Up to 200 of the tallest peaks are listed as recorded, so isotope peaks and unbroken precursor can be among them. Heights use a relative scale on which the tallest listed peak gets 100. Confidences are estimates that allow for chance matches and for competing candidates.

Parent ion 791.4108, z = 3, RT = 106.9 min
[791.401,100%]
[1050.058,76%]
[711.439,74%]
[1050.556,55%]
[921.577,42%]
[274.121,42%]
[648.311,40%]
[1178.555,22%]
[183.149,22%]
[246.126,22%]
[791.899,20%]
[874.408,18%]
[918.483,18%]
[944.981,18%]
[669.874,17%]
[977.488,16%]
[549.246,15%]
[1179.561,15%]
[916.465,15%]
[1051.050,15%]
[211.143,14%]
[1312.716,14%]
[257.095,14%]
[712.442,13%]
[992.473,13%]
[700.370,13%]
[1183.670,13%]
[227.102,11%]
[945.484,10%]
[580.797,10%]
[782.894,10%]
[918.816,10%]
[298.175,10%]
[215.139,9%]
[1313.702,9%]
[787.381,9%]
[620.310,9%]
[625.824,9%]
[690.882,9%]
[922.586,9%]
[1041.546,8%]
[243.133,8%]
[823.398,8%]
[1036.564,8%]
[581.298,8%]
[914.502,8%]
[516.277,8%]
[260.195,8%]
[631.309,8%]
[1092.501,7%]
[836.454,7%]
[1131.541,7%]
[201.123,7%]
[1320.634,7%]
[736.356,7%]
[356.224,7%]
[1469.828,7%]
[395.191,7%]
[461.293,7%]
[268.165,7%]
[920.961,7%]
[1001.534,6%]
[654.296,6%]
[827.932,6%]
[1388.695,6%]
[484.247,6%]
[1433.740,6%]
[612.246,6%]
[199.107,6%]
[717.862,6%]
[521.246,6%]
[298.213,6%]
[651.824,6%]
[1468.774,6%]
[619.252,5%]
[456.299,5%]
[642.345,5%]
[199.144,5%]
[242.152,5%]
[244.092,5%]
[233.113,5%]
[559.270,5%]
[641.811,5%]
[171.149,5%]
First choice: LC[Carbamidomethyl]PLSFGEGVEFDPLPPKEIK
ID confidence: probable
Formula: C110H170N24O32S
Theoretical neutral mass: 2371.2134 Da
Precursor error: -1.2 ppm
Matched intensity: 41%
Bond coverage: 9 of 20
Peak assignments:
* 244.092 = GEG internal
* 246.126 = a2
* 260.195 = y2
* 274.121 = b2
* 298.175 = PLS internal
* 356.224 = y6++
* 461.293 = y8++
* 631.309 = PLSFGE internal
* 700.370 = y19+++
* 711.439 = y6
* 712.442 = y6 iso1
* 827.932 = y15++
* 921.577 = y8
* 922.586 = y8 iso1
* 944.981 = y17++
* 945.484 = y17++ iso1
* 1001.534 = y18++
* 1041.546 = y19-NH3++
* 1050.058 = y19++
* 1050.556 = y19++ iso1
* 1051.050 = y19++ iso2
* 1183.670 = y10
* 1312.716 = y11

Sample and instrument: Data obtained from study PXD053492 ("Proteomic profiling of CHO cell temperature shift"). organism=Cricetulus griseus. Sample conditions: strain: CHO-K1 (monoclonal antibody producing); material: cells; medium: SFM-II; treatment: 37 °C (no shift). Protein digestion was performed with trypsin. The measurements used Orbitrap Eclipse as the mass spectrometer and HCD for fragmentation.